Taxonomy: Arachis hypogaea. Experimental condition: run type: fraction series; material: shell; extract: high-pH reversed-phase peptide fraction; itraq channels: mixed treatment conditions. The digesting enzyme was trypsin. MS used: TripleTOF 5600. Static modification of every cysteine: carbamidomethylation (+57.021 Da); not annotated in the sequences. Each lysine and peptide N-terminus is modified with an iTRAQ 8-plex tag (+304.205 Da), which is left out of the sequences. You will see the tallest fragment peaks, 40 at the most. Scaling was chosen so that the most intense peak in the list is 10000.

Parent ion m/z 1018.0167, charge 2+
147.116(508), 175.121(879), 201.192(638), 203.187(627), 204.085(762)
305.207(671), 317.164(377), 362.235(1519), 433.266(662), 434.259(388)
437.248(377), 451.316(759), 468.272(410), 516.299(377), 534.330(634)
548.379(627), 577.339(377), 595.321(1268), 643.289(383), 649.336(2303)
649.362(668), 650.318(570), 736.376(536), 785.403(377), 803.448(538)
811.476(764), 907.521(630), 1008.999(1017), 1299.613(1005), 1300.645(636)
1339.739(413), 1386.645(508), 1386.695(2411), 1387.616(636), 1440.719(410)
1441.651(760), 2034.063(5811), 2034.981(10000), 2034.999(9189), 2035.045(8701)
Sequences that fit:
* GATDSPIEYSDVSAYR, high, 90%
Mods: only the fixed ones | Molecular formula: C81[13C]7H135N22[15N]O32 | Calculated mass: 2033.9849 Da | Precursor mass error: +16.7 ppm | Explained intensity: 34% | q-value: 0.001 | Precursor neutral mass: 2034.019 Da
Fragment ions:
147.116(508) "?", 175.121(879) "y(1)", 201.192(638) "?", 203.187(627) "?", 204.085(762) "?"
305.207(671) "?", 317.164(377) "?", 362.235(1519) "b(1)", 433.266(662) "b(2)", 434.259(388) "?"
437.248(377) "?", 451.316(759) "?", 468.272(410) "?", 516.299(377) "b(3)-H2O", 534.330(634) "?"
548.379(627) "?", 577.339(377) "?", 595.321(1268) "y(5)", 643.289(383) "?", 649.336(2303) "b(4)"
649.362(668) "?", 650.318(570) "y(11)++", 736.376(536) "b(5)", 785.403(377) "?", 803.448(538) "?"
811.476(764) "?", 907.521(630) "?", 1008.999(1017) "precursor-H2O++", 1299.613(1005) "y(11)", 1300.645(636) "?"
1339.739(413) "?", 1386.645(508) "y(12)", 1386.695(2411) "?", 1387.616(636) "?", 1440.719(410) "?"
1441.651(760) "?", 2034.063(5811) "?", 2034.981(10000) "precursor", 2034.999(9189) "?", 2035.045(8701) "?"